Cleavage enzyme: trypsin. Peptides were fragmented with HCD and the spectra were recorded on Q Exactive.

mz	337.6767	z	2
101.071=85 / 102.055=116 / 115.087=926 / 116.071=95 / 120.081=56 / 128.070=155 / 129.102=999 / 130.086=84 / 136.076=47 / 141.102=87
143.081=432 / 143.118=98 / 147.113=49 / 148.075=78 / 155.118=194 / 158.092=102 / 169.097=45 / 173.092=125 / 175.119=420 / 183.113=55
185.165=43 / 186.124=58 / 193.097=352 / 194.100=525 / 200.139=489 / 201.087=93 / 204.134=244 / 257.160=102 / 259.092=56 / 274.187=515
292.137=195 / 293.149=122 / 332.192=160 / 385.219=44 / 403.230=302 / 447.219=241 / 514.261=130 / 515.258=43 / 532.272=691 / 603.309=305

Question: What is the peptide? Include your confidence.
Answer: AAEAAGGK
Conf.: high

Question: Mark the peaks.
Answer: 147.113: y1, 204.134: y2, 332.192: y4, 403.230: y5, 532.272: y6, 603.309: y7, 143.081: b2, 129.102: y1-H2O, 130.086: y1-NH3, 186.124: y2-H2O, 514.261: y6-H2O, 293.149: y7-H2O^2, 115.087: a2, 102.055: Imm-E

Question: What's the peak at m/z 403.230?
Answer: The peak at m/z 403.230 is assigned to y5, which represents the last 5 residues (AAGGK), charge 1+.